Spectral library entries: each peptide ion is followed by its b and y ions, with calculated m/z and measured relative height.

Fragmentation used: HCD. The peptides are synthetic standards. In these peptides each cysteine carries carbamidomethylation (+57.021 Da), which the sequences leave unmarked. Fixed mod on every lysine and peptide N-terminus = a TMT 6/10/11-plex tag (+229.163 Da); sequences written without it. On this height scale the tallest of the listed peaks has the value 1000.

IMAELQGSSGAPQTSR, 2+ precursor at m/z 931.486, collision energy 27
m/z 175.119 (224) = y1
m/z 262.151 (82) = y2
m/z 343.254 (1000) = b1
m/z 363.199 (102) = y3
m/z 474.231 (20) = y10^2
m/z 474.295 (510) = b2
m/z 545.332 (326) = b3
m/z 588.310 (592) = y5
m/z 659.347 (82) = y6
m/z 674.374 (735) = b4
m/z 716.369 (122) = y7
m/z 787.459 (510) = b5
m/z 803.401 (122) = y8
m/z 890.433 (163) = y9
m/z 915.517 (510) = b6
m/z 947.454 (531) = y10
m/z 1075.513 (326) = y11
m/z 1146.603 (61) = b9
m/z 1188.597 (286) = y12
m/z 1203.624 (61) = b10
m/z 1274.661 (388) = b11
m/z 1317.639 (143) = y13
m/z 1388.676 (184) = y14
m/z 1519.717 (265) = y15

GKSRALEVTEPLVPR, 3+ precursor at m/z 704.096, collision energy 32
m/z 175.119 (540) = y1
m/z 272.172 (340) = y2
m/z 371.240 (40) = y3
m/z 444.295 (130) = b4^2
m/z 479.814 (40) = b5^2
m/z 581.377 (820) = y5
m/z 600.877 (220) = b7^2
m/z 650.411 (70) = b8^2
m/z 690.404 (260) = y12^2
m/z 700.935 (60) = b9^2
m/z 765.456 (1000) = b10^2
m/z 811.467 (130) = y7
m/z 813.983 (230) = b11^2
m/z 870.525 (610) = b12^2
m/z 910.536 (140) = y8
m/z 920.059 (290) = b13^2
m/z 968.585 (160) = b14^2
m/z 1223.699 (60) = y11

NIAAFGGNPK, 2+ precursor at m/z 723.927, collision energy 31
m/z 344.213 (480) = b1
m/z 376.276 (60) = y1
m/z 457.297 (580) = b2
m/z 473.328 (1000) = y2
m/z 528.334 (550) = b3
m/z 587.371 (90) = y3
m/z 599.371 (570) = b4
m/z 644.393 (160) = y4
m/z 701.414 (580) = y5
m/z 746.440 (410) = b5
m/z 803.461 (110) = b6
m/z 848.483 (500) = y6
m/z 860.483 (130) = b7
m/z 919.520 (470) = y7
m/z 974.526 (610) = b8
m/z 990.557 (620) = y8
m/z 1071.578 (10) = b9
m/z 1103.641 (180) = y9

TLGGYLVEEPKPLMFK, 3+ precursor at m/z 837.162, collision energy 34
m/z 331.218 (130) = b1
m/z 376.276 (100) = y1
m/z 444.302 (130) = b2
m/z 501.323 (40) = b3
m/z 523.344 (110) = y2
m/z 558.345 (60) = b4
m/z 654.385 (100) = y3
m/z 659.920 (1000) = y7^2
m/z 721.408 (160) = b5
m/z 724.441 (190) = y8^2
m/z 767.469 (40) = y4
m/z 788.962 (90) = y9^2
m/z 823.482 (510) = b11^2
m/z 834.492 (230) = b6
m/z 838.497 (90) = y10^2
m/z 864.521 (530) = y5
m/z 895.039 (40) = y11^2
m/z 928.550 (60) = b13^2
m/z 933.561 (120) = b7
m/z 994.071 (50) = b14^2
m/z 1005.081 (30) = y13^2
m/z 1033.592 (80) = y14^2
m/z 1062.603 (160) = b8
m/z 1090.134 (70) = y15^2
m/z 1191.646 (250) = b9
m/z 1318.832 (90) = y7

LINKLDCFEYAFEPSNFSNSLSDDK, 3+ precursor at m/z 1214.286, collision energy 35
m/z 343.254 (200) = b1
m/z 376.276 (560) = y1
m/z 456.338 (90) = b2
m/z 491.303 (310) = y2
m/z 520.865 (50) = b5^2
m/z 570.381 (70) = b3
m/z 578.379 (610) = b6^2
m/z 606.330 (130) = y3
m/z 658.394 (90) = b7^2
m/z 693.362 (310) = y4
m/z 731.928 (120) = b8^2
m/z 770.378 (150) = y12^2
m/z 796.450 (1000) = b9^2
m/z 806.446 (170) = y5
m/z 877.981 (820) = b10^2
m/z 893.478 (190) = y6
m/z 913.500 (990) = b11^2
m/z 987.034 (380) = b12^2
m/z 1007.521 (160) = y7
m/z 1051.555 (380) = b13^2
m/z 1094.553 (320) = y8
m/z 1155.750 (130) = b6
m/z 1241.621 (120) = y9
m/z 1355.664 (90) = y10
m/z 1442.696 (60) = y11
m/z 1539.749 (320) = y12
m/z 1591.892 (60) = b9
m/z 1668.791 (60) = y13

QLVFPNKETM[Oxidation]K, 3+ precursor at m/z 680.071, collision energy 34
m/z 358.229 (1000) = b1
m/z 376.276 (250) = y1
m/z 471.313 (750) = b2
m/z 570.381 (875) = b3
m/z 643.405 (375) = b7^2
m/z 661.381 (500) = y7^2
m/z 707.927 (375) = b8^2
m/z 717.450 (750) = b4
m/z 734.915 (250) = y8^2
m/z 758.450 (125) = b9^2
m/z 784.450 (250) = y9^2
m/z 840.992 (250) = y10^2

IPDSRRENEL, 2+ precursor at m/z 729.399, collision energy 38
m/z 343.254 (1000) = b1
m/z 440.307 (20) = b2
m/z 452.236 (210) = y7^2
m/z 477.788 (140) = b6^2
m/z 542.309 (60) = b7^2
m/z 555.334 (700) = b3
m/z 558.276 (260) = y9^2
m/z 599.331 (80) = b8^2
m/z 660.331 (130) = y5
m/z 663.852 (370) = b9^2
m/z 798.467 (30) = b5
m/z 903.464 (370) = y7
m/z 1115.544 (190) = y9

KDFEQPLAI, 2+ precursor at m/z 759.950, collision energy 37
m/z 132.102 (20) = y1
m/z 203.139 (30) = y2
m/z 413.276 (60) = y4
m/z 489.787 (310) = b4^2
m/z 553.816 (1000) = b5^2
m/z 587.428 (30) = b1
m/z 602.342 (390) = b6^2
m/z 658.884 (250) = b7^2
m/z 694.403 (70) = b8^2
m/z 702.455 (60) = b2
m/z 849.523 (20) = b3
m/z 978.566 (90) = b4
m/z 1106.625 (120) = b5